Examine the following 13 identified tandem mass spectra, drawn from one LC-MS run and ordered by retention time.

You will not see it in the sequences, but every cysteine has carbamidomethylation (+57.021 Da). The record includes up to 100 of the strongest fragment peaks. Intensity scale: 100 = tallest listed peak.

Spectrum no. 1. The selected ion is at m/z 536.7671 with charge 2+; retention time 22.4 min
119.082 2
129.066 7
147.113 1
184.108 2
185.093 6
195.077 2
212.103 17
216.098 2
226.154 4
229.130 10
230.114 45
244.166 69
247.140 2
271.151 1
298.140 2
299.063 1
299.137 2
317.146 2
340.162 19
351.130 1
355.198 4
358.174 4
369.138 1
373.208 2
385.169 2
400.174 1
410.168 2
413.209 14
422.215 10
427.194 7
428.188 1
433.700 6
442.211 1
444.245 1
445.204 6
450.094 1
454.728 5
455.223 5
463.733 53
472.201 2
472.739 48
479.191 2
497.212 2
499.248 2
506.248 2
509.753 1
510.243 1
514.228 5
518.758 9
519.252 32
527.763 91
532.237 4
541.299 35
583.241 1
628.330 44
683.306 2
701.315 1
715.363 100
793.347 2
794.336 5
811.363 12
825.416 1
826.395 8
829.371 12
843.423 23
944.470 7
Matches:
1. GATQSSPAEPK	99%
Molecular formula: C44H73N13O18
Monoisotopic mass: 1071.5197 Da
Backbone bonds with an ion: 9 of 10
From protein: Leucine-rich repeat flightless-interacting protein 1 (LRRFIP1, Q32MZ4)
Interpreted peaks: 129.07 = b2; 147.11 = y1; 185.09 = int(SP); 212.10 = b3-H2O; 216.10 = int(QS); 226.15 = y2-H2O; 230.11 = b3; 244.17 = y2; 271.15 = y5 2+; 298.14 = int(PAE); 299.14 = int(TQS-H2O); 317.15 = int(TQS); 340.16 = b4-H2O; 355.20 = y3-H2O; 358.17 = b4; 373.21 = y3; 385.17 = int(SPAE); 413.21 = y8-H2O 2+; 422.22 = y8 2+; 427.19 = b5-H2O; 444.25 = y4; 445.20 = b5; 463.73 = y9-H2O 2+; 472.74 = y9 2+; 499.25 = y10-H2O 2+; 514.23 = b6-H2O; 527.76 = precursor-H2O 2+; 532.24 = b6; 541.30 = y5; 628.33 = y6; 683.31 = b8-NH3; 715.36 = y7; 811.36 = b9-H2O; 825.42 = y8-H2O; 826.40 = y8-NH3; 829.37 = b9; 843.42 = y8; 944.47 = y9

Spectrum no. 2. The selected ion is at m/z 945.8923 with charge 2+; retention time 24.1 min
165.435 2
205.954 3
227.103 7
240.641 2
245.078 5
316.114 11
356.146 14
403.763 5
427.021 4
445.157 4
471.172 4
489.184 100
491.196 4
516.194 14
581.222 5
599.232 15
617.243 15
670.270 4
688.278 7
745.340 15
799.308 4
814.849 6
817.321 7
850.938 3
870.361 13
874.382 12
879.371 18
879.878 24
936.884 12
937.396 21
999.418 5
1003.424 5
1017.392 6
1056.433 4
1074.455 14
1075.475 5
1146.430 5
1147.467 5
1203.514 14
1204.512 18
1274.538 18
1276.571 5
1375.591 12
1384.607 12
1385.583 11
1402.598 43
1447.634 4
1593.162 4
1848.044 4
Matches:
1. EGEEATAEAEEKQPEED	99%
Molecular formula: C75H115N19O38
Monoisotopic mass: 1889.7650 Da
Backbone bonds with an ion: 13 of 16
From protein: Protein flightless-1 homolog (FLII, Q13045)
Interpreted peaks: 227.10 = int(PE); 245.08 = y2-H2O; 316.11 = b3; 356.15 = int(PEE); 445.16 = b4; 471.17 = y4-H2O; 489.18 = y4; 516.19 = b5; 599.23 = b6-H2O; 617.24 = b6; 670.27 = b7-H2O; 688.28 = b7; 745.34 = y6; 799.31 = b8-H2O; 814.85 = b15 2+; 817.32 = b8; 874.38 = y7; 879.37 = b16 2+; 879.88 = b16 2+ 13C; 936.88 = precursor-H2O 2+; 1003.42 = y8; 1017.39 = b10; 1074.46 = y9; 1146.43 = b11; 1203.51 = y10; 1204.51 = y10 13C; 1274.54 = b12; 1375.59 = y12; 1385.58 = b13-NH3; 1402.60 = b13

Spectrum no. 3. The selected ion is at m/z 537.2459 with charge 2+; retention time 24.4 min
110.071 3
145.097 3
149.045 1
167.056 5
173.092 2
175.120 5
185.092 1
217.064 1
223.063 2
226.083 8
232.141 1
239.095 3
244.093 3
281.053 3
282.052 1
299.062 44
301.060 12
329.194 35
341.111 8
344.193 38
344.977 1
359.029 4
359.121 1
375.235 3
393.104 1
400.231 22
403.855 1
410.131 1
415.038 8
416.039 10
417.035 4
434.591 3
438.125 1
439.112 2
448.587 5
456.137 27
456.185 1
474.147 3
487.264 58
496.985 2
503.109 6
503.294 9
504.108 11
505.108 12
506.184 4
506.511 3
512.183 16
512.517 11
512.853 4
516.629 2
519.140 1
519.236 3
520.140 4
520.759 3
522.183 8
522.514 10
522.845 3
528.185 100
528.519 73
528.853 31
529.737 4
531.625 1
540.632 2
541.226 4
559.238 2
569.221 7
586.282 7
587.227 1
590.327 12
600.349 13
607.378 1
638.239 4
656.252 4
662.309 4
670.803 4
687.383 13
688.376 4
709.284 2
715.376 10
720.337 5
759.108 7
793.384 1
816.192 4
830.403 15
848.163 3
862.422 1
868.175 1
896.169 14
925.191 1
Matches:
1. ENDDLSAPGR	99%
Molecular formula: C42H68N14O19
Monoisotopic mass: 1072.4785 Da
Backbone bonds with an ion: 8 of 9
From protein: Leucine-rich repeat flightless-interacting protein 1 (LRRFIP1, Q32MZ4)
Interpreted peaks: 175.12 = y1; 226.08 = b2-H2O; 232.14 = y2; 244.09 = b2; 329.19 = y3; 341.11 = b3-H2O; 359.12 = b3; 400.23 = y4; 456.14 = b4-H2O; 474.15 = b4; 487.26 = y5; 559.24 = a5; 569.22 = b5-H2O; 587.23 = b5; 600.35 = y6; 656.25 = b6-H2O; 715.38 = y7; 830.40 = y8

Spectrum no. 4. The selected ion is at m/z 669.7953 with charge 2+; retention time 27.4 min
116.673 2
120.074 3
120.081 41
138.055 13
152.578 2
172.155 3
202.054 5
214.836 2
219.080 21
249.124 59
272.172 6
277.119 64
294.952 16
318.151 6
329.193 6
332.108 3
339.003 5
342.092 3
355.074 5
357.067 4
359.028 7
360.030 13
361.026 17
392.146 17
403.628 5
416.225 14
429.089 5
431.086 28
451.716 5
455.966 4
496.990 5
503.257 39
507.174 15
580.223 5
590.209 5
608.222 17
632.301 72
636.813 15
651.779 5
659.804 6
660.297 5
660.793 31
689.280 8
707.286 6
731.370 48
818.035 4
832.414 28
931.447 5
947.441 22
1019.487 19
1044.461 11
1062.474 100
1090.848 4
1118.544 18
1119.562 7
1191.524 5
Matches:
1. FEDDTVQ[Deamidated]SSGPR	99%
Molecular formula: C55H83N15O24
Monoisotopic mass: 1337.5735 Da
Backbone bonds with an ion: 10 of 11
From protein: Leucine-rich repeat flightless-interacting protein 1 (LRRFIP1, Q32MZ4)
Interpreted peaks: 120.08 = immonium F; 249.12 = a2; 272.17 = y2; 277.12 = b2; 329.19 = y3; 332.11 = int(DDT); 392.15 = b3; 416.23 = y4; 503.26 = y5; 507.17 = b4; 580.22 = a5; 590.21 = b5-H2O; 608.22 = b5; 632.30 = y6; 660.79 = precursor-H2O 2+; 689.28 = b6-H2O; 707.29 = b6; 731.37 = y7; 832.41 = y8; 947.44 = y9; 1044.46 = y10-H2O; 1062.47 = y10; 1191.52 = y11

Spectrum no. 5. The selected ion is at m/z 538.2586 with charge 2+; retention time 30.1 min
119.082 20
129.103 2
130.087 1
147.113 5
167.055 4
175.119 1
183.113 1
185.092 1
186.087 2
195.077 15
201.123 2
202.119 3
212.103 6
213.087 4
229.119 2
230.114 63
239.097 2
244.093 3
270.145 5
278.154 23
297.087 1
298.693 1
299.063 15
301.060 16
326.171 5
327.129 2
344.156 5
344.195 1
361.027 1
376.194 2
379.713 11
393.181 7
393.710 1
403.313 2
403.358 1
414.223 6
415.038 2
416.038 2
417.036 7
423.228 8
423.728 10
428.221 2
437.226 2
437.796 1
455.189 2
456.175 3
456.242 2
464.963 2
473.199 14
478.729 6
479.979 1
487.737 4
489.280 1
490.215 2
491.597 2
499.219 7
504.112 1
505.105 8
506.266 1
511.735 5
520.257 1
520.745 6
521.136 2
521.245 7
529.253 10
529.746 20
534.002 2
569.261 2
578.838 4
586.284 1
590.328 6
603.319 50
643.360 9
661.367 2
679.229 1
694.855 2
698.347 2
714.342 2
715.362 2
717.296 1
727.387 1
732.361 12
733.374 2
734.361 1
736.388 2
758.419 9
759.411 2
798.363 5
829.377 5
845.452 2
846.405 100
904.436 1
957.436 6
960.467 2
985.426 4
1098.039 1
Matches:
1. TQNEPLDMK	99%
Molecular formula: C44H74N12O17S
Monoisotopic mass: 1074.5016 Da
Backbone bonds with an ion: 8 of 8
From protein: Leucine-rich repeat flightless-interacting protein 1 (LRRFIP1, Q32MZ4)
Interpreted peaks: 129.10 = y1-H2O; 130.09 = y1-NH3; 147.11 = y1; 201.12 = int(LD-CO); 202.12 = a2; 212.10 = b2-H2O; 213.09 = b2-NH3; 229.12 = int(LD); 230.11 = b2; 244.09 = int(NE); 278.15 = y2; 326.17 = int(PLD); 327.13 = b3-NH3; 344.16 = b3; 393.18 = y3; 455.19 = b4-H2O; 456.18 = b4-NH3; 473.20 = b4; 478.73 = y8-H2O 2+; 487.74 = y8 2+; 506.27 = y4; 529.25 = precursor-H2O 2+; 529.75 = precursor-NH3 2+; 603.32 = y5; 732.36 = y6; 798.36 = b7; 829.38 = y7-NH3; 846.41 = y7; 957.44 = y8-NH3

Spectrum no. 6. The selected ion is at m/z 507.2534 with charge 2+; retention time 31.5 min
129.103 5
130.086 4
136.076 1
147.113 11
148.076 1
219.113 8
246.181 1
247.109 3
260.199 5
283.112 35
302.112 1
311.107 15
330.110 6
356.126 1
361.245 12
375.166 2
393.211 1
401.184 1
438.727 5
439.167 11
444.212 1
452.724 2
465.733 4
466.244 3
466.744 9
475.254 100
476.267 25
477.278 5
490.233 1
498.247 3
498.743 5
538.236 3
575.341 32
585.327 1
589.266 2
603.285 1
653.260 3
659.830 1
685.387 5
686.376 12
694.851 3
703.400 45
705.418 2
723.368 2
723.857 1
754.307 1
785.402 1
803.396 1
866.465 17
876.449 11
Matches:
1. M[Oxidation]YQVDTLK	99%
Molecular formula: C44H72N10O15S
Monoisotopic mass: 1012.4899 Da
Backbone bonds with an ion: 7 of 7
From protein: Leucine-rich repeat flightless-interacting protein 1 (LRRFIP1, Q32MZ4)
Interpreted peaks: 129.10 = y1-H2O; 130.09 = y1-NH3; 136.08 = immonium Y; 147.11 = y1; 247.11 = b2-CH4SO; 260.20 = y2; 283.11 = a2; 311.11 = b2; 361.25 = y3; 375.17 = b3-CH4SO; 439.17 = b3; 444.21 = int(QVDT); 475.25 = precursor-CH4SO 2+; 476.27 = y4; 498.25 = precursor-H2O 2+; 498.74 = precursor-NH3 2+; 538.24 = b4; 575.34 = y5; 589.27 = b5-CH4SO; 653.26 = b5; 685.39 = y6-H2O; 686.38 = y6-NH3; 703.40 = y6; 754.31 = b6; 803.40 = b7-CH4SO; 866.47 = y7

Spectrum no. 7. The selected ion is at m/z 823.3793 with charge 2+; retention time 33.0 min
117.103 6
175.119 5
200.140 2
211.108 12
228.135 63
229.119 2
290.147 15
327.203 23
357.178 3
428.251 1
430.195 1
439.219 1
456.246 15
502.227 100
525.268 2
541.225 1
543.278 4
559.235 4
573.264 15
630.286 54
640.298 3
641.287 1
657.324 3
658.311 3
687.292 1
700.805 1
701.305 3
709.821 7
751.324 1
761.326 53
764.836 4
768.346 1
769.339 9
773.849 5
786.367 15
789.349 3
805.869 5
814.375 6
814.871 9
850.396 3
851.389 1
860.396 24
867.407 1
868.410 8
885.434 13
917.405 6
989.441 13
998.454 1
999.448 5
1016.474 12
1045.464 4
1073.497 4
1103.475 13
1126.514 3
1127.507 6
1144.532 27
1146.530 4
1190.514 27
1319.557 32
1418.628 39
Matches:
1. VQVESNEVMGAPDDR	99%
Molecular formula: C66H108N20O27S
Monoisotopic mass: 1644.7413 Da
Backbone bonds with an ion: 13 of 14
From protein: Leucine-rich repeat flightless-interacting protein 1 (LRRFIP1, Q32MZ4)
Interpreted peaks: 175.12 = y1; 200.14 = a2; 211.11 = b2-NH3; 228.14 = b2; 229.12 = int(VE); 290.15 = y2; 327.20 = b3; 357.18 = int(QVE); 428.25 = a4; 430.20 = int(VESN); 439.22 = b4-NH3; 456.25 = b4; 502.23 = y4; 525.27 = b5-H2O; 543.28 = b5; 573.26 = y5; 630.29 = y6; 640.30 = b6-NH3; 657.32 = b6; 700.81 = y13-H2O 2+; 701.31 = y13-NH3 2+; 709.82 = y13 2+; 761.33 = y7; 764.84 = y14-H2O 2+; 769.34 = b7-NH3; 773.85 = y14 2+; 786.37 = b7; 814.38 = precursor-H2O 2+; 814.87 = precursor-NH3 2+; 860.40 = y8; 868.41 = b8-NH3; 885.43 = b8; 989.44 = y9; 999.45 = b9-NH3; 1016.47 = b9; 1073.50 = b10; 1103.48 = y10; 1126.51 = b11-H2O; 1127.51 = b11-NH3; 1144.53 = b11; 1190.51 = y11; 1319.56 = y12; 1418.63 = y13

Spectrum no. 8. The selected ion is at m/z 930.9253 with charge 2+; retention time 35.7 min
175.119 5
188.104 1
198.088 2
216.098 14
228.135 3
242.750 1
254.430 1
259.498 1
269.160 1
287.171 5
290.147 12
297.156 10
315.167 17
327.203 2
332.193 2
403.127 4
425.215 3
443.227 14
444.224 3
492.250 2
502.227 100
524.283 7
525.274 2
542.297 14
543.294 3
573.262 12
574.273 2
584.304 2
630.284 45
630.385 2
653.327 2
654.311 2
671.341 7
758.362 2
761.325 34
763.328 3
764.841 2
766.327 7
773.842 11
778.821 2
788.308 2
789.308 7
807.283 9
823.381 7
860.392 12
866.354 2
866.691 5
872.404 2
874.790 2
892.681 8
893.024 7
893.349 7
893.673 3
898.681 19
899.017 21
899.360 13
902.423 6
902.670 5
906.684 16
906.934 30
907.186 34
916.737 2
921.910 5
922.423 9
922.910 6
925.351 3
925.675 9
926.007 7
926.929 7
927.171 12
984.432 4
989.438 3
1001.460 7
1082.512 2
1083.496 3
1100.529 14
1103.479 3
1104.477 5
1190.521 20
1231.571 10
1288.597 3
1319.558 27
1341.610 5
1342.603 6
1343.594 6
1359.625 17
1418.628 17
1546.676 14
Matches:
1. NTVQVESNEVMGAPDDR	99%
Molecular formula: C74H121N23O31S
Monoisotopic mass: 1859.8320 Da
Backbone bonds with an ion: 14 of 16
From protein: Leucine-rich repeat flightless-interacting protein 1 (LRRFIP1, Q32MZ4)
Interpreted peaks: 175.12 = y1; 188.10 = a2; 198.09 = b2-H2O; 216.10 = b2; 228.14 = int(VQ); 287.17 = a3; 290.15 = y2; 297.16 = b3-H2O; 315.17 = b3; 327.20 = int(VQV); 425.22 = b4-H2O; 443.23 = b4; 502.23 = y4; 524.28 = b5-H2O; 525.27 = b5-NH3; 542.30 = b5; 573.26 = y5; 630.28 = y6; 653.33 = b6-H2O; 654.31 = b6-NH3; 671.34 = b6; 758.36 = b7; 761.33 = y7; 764.84 = y14-H2O 2+; 773.84 = y14 2+; 823.38 = y15 2+; 860.39 = y8; 872.40 = b8; 921.91 = precursor-H2O 2+; 922.42 = precursor-NH3 2+; 984.43 = b9-NH3; 989.44 = y9; 1001.46 = b9; 1082.51 = b10-H2O; 1083.50 = b10-NH3; 1100.53 = b10; 1103.48 = y10; 1190.52 = y11; 1231.57 = b11; 1288.60 = b12; 1319.56 = y12; 1341.61 = b13-H2O; 1342.60 = b13-NH3; 1359.63 = b13; 1418.63 = y13; 1546.68 = y14

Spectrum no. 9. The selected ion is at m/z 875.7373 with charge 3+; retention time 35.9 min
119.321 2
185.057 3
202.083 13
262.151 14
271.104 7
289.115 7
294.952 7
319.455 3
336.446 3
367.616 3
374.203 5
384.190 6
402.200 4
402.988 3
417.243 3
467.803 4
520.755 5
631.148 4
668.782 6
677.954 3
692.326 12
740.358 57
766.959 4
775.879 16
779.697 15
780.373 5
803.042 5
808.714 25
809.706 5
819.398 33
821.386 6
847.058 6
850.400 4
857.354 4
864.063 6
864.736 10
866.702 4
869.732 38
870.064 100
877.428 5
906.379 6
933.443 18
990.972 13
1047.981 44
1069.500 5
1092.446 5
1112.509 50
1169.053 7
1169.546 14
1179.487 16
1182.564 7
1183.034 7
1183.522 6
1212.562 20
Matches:
1. SNSLENDDLSAPGREPGHFNPESR	99%
Molecular formula: C108H165N35O42
Monoisotopic mass: 2624.1851 Da
Backbone bonds with an ion: 13 of 23
From protein: Leucine-rich repeat flightless-interacting protein 1 (LRRFIP1, Q32MZ4)
Interpreted peaks: 185.06 = b2-NH3; 202.08 = b2; 262.15 = y2; 271.10 = b3-H2O; 289.12 = b3; 374.20 = a4; 384.19 = b4-H2O; 402.20 = b4; 520.76 = y9 2+; 740.36 = y13 2+; 775.88 = y14 2+; 808.71 = y22 3+; 819.40 = y15 2+; 869.73 = precursor-H2O 3+; 870.06 = precursor-NH3 3+; 933.44 = y17 2+; 990.97 = y18 2+; 1047.98 = y19 2+; 1069.50 = b20 2+; 1112.51 = y20 2+; 1169.05 = y21 2+; 1169.55 = y10; 1212.56 = y22 2+

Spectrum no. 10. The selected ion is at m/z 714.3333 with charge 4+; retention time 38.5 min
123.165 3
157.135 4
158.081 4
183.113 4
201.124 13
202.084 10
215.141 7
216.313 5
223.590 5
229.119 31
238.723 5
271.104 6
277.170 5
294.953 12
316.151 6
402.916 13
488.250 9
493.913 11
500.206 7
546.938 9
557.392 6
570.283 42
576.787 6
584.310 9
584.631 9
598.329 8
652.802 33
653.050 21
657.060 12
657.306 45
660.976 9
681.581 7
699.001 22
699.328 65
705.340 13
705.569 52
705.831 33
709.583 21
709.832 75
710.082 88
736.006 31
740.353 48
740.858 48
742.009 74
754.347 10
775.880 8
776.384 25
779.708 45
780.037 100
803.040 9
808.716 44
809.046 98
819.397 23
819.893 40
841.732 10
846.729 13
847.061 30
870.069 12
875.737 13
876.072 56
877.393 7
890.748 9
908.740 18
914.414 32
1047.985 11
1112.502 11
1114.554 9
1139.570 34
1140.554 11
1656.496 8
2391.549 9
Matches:
1. LDSNSLENDDLSAPGREPGHFNPESR as its M+1 isotope	90%
Molecular formula: C118H181N37O46
Monoisotopic mass: 2852.2961 Da
Backbone bonds with an ion: 11 of 25
From protein: Leucine-rich repeat flightless-interacting protein 1 (LRRFIP1, Q32MZ4)
Interpreted peaks: 201.12 = a2; 229.12 = b2; 316.15 = b3; 488.25 = y4; 493.91 = y13 3+; 500.21 = b5-NH3; 657.06 = y24 4+; 657.31 = y24 4+ 13C; 660.98 = y18 3+; 699.00 = y19 3+; 709.58 = precursor-H2O 4+; 709.83 = precursor-NH3 4+; 710.08 = precursor-NH3 4+ 13C; 740.35 = y13 2+; 740.86 = y13 2+ 13C; 742.01 = y20 3+; 775.88 = y14 2+; 776.38 = y14 2+ 13C; 779.71 = y21 3+; 780.04 = y21 3+ 13C; 808.72 = y22 3+; 809.05 = y22 3+ 13C; 819.40 = y15 2+; 819.89 = y15 2+ 13C; 846.73 = y23 3+; 847.06 = y23 3+ 13C; 875.74 = y24 3+; 876.07 = y24 3+ 13C; 1047.99 = y19 2+; 1112.50 = y20 2+

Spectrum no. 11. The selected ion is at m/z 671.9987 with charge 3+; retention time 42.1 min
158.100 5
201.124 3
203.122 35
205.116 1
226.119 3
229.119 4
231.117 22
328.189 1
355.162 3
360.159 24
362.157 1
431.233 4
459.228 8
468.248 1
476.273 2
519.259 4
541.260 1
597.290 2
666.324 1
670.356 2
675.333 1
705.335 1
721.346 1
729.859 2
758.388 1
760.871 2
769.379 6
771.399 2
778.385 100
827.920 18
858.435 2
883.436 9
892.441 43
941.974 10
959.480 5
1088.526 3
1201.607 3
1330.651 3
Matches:
1. MVEVPQELETSTGHSLEK	99%
Molecular formula: C85H140N22O32S
Monoisotopic mass: 2012.9725 Da
Backbone bonds with an ion: 13 of 17
From protein: Leucine-rich repeat flightless-interacting protein 1 (LRRFIP1, Q32MZ4)
Interpreted peaks: 201.12 = int(SL); 203.12 = a2; 226.12 = int(PQ); 229.12 = int(VE); 231.12 = b2; 328.19 = int(VEV); 355.16 = int(PQE); 360.16 = b3; 431.23 = a4; 459.23 = b4; 468.25 = int(PQEL); 476.27 = y4; 597.29 = int(PQELE); 666.32 = precursor-NH3 3+; 670.36 = y6; 721.35 = y13-NH3 2+; 729.86 = y13 2+; 769.38 = y14-H2O 2+; 771.40 = y7; 778.39 = y14 2+; 827.92 = y15 2+; 858.44 = y8; 883.44 = y16-H2O 2+; 892.44 = y16 2+; 941.97 = y17 2+; 959.48 = y9; 1088.53 = y10; 1201.61 = y11; 1330.65 = y12

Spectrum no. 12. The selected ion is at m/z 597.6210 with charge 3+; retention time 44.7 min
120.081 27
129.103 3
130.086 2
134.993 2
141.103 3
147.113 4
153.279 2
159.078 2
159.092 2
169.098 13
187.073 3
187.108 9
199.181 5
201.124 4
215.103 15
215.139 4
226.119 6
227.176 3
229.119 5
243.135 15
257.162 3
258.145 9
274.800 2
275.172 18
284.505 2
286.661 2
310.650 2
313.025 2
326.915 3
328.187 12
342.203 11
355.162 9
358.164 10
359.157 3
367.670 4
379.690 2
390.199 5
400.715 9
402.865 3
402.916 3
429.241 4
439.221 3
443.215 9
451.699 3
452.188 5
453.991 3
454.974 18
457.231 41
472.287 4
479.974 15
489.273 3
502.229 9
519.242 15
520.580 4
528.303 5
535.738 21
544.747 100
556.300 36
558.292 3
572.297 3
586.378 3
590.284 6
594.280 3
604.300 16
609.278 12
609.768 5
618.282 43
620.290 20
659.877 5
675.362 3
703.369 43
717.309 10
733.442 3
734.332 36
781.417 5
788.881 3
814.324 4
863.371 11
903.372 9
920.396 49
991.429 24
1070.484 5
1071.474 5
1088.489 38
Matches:
1. VDIEVFPAGENTEDQK	99%
Molecular formula: C77H119N19O30
Monoisotopic mass: 1789.8370 Da
Backbone bonds with an ion: 14 of 15
From protein: Leucine-rich repeat flightless-interacting protein 1 (LRRFIP1, Q32MZ4)
Interpreted peaks: 120.08 = immonium F; 129.10 = y1-H2O; 130.09 = y1-NH3; 141.10 = int(PA-CO); 147.11 = y1; 159.08 = int(GE-CO); 169.10 = int(PA); 187.07 = int(GE); 187.11 = a2; 201.12 = int(DI-CO); 215.10 = b2; 215.14 = int(IE-CO); 226.12 = int(PAG); 229.12 = int(DI); 243.14 = int(IE); 257.16 = y2-H2O; 258.15 = y2-NH3; 275.17 = y2; 310.65 = y5 2+; 328.19 = b3; 342.20 = int(IEV); 355.16 = int(PAGE); 358.16 = int(DIE); 359.16 = y6-NH3 2+; 367.67 = y6 2+; 390.20 = y3; 439.22 = b4-H2O; 451.70 = y8-H2O 2+; 452.19 = y8-NH3 2+; 457.23 = b4; 489.27 = int(IEVF); 519.24 = y4; 528.30 = a5; 535.74 = y10-H2O 2+; 544.75 = y10 2+; 556.30 = b5; 609.28 = y11-H2O 2+; 609.77 = y11-NH3 2+; 618.28 = y11 2+; 620.29 = y5; 703.37 = b6; 717.31 = y6-NH3; 734.33 = y6; 788.88 = y14 2+; 863.37 = y7; 903.37 = y8-NH3; 920.40 = y8; 991.43 = y9; 1070.48 = y10-H2O; 1088.49 = y10

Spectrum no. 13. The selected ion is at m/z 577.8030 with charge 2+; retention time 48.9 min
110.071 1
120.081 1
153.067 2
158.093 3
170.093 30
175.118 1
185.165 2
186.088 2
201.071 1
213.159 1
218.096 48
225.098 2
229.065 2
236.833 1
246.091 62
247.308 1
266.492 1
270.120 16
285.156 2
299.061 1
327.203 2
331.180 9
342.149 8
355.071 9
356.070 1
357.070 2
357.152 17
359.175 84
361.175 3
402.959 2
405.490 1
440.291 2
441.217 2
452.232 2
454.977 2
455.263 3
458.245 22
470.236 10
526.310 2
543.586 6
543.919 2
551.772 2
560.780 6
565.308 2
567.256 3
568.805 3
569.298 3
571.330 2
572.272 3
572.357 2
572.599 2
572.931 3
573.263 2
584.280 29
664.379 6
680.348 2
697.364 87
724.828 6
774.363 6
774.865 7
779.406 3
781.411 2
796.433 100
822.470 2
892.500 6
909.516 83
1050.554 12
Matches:
1. NMLVLNLSHN	99%
Molecular formula: C49H83N15O15S
Monoisotopic mass: 1153.5914 Da
Backbone bonds with an ion: 7 of 9
From protein: Protein flightless-1 homolog (FLII, Q13045)
Interpreted peaks: 110.07 = immonium H; 185.17 = int(LV-CO); 213.16 = int(LV); 218.10 = a2; 225.10 = int(SH); 229.07 = b2-NH3; 246.09 = b2; 270.12 = y2; 327.20 = int(VLN); 331.18 = a3; 342.15 = b3-NH3; 357.15 = y3; 359.18 = b3; 440.29 = int(LVLN); 441.22 = b4-NH3; 455.26 = y8 2+; 458.25 = b4; 470.24 = y4; 567.26 = y5-NH3; 571.33 = b5; 584.28 = y5; 697.36 = y6; 779.41 = y7-NH3; 796.43 = y7; 909.52 = y8

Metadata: Sample source (organism): Homo sapiens. Method used for fragmentation: HCD.